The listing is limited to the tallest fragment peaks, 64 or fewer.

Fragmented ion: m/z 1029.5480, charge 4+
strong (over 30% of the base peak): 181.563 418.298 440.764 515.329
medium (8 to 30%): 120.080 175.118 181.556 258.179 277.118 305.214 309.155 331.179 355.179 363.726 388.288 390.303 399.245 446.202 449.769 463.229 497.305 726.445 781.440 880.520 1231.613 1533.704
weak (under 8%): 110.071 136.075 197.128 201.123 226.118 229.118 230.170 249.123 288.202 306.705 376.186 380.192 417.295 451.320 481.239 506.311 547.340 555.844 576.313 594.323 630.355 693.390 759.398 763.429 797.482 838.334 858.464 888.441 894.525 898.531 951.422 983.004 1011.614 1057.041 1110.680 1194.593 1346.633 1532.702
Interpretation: [+304.2071]-IPPNATLVFEVELFEFK[+304.2071]GEDLTEEEDGGIIR
Chance of being right: 0.99
Molecular formula: C175[13C]14H294N38[15N]4O59
Mass error: -0.4 ppm
Share of listed intensity explained: 45%
Bond coverage: 17 of 30
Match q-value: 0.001
Protein match: Peptidyl-prolyl cis-trans isomerase FKBP4 (FKBP4, Q02790)
Protein's organism: Homo sapiens
Order not shown by the fragments: P2-N4, F9-L13, F14-F16, G18-E19, L21-E23, G27-I29
Identified fragments: 120.080 Imm-F | 175.118 y1 | 288.202 y2 | 305.214 cleaved tag | 309.155 int PPN | 376.186 int VFE | 380.192 int PPNA | 390.303 a1 | 418.298 b1 | 481.239 int PPNAT | 515.329 y5 | 594.323 int PPNATL | 630.355 y6 | 726.445 b4 | 759.398 y7 | 797.482 b5 | 880.520 b6-H2O | 888.441 y8 | 898.531 b6 | 983.004 y15++ | 1011.614 b7 | 1110.680 b8 | 1194.593 y18++ | 1231.613 y11 | 1346.633 y12 | 1532.702 y14 | 1533.704 y14 isotope

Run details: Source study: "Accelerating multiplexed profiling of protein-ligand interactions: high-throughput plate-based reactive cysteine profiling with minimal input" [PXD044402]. The material is from Homo sapiens. Recorded for this sample: strain: HEK293T; material: cell lysate; extract: DBIA-labelled cysteine peptides, streptavidin enrichment. Enzyme: trypsin. MS/MS on Orbitrap Eclipse, fragmentation by HCD.